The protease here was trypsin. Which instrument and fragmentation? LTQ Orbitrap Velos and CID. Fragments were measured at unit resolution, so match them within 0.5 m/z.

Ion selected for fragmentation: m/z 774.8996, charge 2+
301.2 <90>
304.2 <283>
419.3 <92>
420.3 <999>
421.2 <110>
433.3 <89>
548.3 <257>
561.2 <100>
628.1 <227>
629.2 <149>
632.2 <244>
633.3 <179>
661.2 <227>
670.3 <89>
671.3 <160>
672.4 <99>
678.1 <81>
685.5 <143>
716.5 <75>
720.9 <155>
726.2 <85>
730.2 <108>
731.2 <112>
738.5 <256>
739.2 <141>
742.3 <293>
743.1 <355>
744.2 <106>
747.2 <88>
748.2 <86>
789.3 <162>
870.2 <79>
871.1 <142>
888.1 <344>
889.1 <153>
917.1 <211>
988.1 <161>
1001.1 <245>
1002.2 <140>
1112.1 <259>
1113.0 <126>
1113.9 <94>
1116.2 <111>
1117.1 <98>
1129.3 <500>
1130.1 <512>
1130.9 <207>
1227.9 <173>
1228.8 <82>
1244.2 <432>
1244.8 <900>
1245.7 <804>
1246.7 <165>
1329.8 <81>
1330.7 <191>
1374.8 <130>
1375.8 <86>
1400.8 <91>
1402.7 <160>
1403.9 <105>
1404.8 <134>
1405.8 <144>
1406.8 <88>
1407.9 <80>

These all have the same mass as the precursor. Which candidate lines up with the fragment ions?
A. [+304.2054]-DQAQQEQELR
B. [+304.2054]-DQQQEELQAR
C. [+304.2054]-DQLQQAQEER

(C)

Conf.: near certain
Annotation: 304.2 y2 | 433.3 y3 | 561.2 y4 | 632.2 y5 | 888.1 y7 | 1129.3 y9 | 420.3 b1 | 548.3 b2 | 661.2 b3 | 789.3 b4 | 742.3 y6-H2O | 870.2 y7-H2O | 421.2 b1 13C | 889.1 y7 13C